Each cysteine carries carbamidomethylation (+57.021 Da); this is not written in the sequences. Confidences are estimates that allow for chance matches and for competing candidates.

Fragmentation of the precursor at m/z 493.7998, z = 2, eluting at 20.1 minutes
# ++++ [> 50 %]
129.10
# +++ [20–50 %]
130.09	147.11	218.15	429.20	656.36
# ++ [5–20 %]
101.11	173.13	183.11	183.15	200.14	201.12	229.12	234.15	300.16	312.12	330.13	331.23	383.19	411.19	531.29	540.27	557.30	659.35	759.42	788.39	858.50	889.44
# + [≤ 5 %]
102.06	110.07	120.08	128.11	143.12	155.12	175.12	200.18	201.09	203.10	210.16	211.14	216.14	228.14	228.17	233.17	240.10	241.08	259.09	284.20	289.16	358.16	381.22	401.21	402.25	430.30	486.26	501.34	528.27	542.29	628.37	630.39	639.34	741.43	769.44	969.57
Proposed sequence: KVEEAVIAK
Confidence in the match: 99%
Not ruled out: none found
Mods: none
Calculated mass: 985.5808 Da
Intensity explained: 73%
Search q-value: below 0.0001
Source protein: DUF3798 domain-containing protein (FUT82_04205, A0A0B7GZD5)
Residues: 301-309
Observed mass: 985.585 Da
Order taken from the database: none
Assigned peaks: a1 = 101.11; Imm-E = 102.06; y1-H2O = 129.10; y1-NH3 = 130.09; y1 = 147.11; y2-H2O = 200.14; a2 = 200.18; y2-NH3 = 201.12; b2-H2O = 210.16; b2-NH3 = 211.14; y2 = 218.15; b2 = 228.17; internal AVI = 284.20; internal EAV = 300.16; internal EEA-H2O = 312.12; internal EEA = 330.13; y3 = 331.23; internal VEE = 358.16; internal VEEA = 429.20; y4 = 430.30; b4 = 486.26; y5 = 501.34; b5-NH3 = 540.27; b5 = 557.30; a6 = 628.37; y6 = 630.39; b6-NH3 = 639.34; b6 = 656.36; y7 = 759.42; b7 = 769.44; y8 = 858.50

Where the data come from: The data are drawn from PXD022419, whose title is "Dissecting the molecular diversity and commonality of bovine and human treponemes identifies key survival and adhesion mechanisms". Sample details: material: cell pellet. Proteins were proteolysed with trypsin. The experiment used Q Exactive as its mass spectrometer.